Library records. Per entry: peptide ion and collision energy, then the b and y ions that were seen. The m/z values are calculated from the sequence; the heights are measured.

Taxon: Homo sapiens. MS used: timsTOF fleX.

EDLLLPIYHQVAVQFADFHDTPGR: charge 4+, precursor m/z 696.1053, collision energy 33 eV
844.4130=21 (y15^2)
912.9424=87 (y16^2)
944.4221=74 (y8)
994.4741=75 (y17^2)
1015.4592=100 (y9)

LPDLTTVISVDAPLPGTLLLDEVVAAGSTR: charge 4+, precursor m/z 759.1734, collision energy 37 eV
799.9410=39 (y16^2)
853.5029=60 (b8)
856.4831=34 (y17^2)
905.0095=46 (y18^2)
940.5280=72 (y19^2)
940.5350=60 (b9)
998.0415=39 (y20^2)
1004.5007=75 (y10)
1039.6034=39 (b10)
1047.5757=9 (y21^2)
1117.5848=90 (y11)
1154.6304=100 (b11)
1230.6688=44 (y12)

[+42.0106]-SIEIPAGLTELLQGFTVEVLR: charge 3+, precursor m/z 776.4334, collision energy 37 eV
863.4985=29 (y7)
920.5200=20 (y8)
922.0198=85 (y17^2)
924.5037=56 (b9)
978.5619=100 (y18^2)
1043.0831=96 (y19^2)
1048.5786=48 (y9)
1099.6252=26 (y20^2)

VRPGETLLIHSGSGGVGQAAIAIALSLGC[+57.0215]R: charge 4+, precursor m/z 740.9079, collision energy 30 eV
602.3458=7 (b11^2)
780.9283=6 (b16^2)
850.9592=14 (y18^2)
866.5094=5 (b8)
873.4683=23 (b18^2)
879.4700=3 (y19^2)
889.4924=20 (y8)
908.9869=12 (b19^2)
922.9860=5 (y20^2)
944.5054=38 (b20^2)
960.5295=100 (y9)
979.5935=7 (b9)
991.5154=6 (y21^2)
1001.0474=22 (b21^2)
1036.5660=37 (b22^2)
1073.6135=12 (y10)
1093.1080=10 (b23^2)
1128.6266=12 (b24^2)
1144.6506=17 (y11)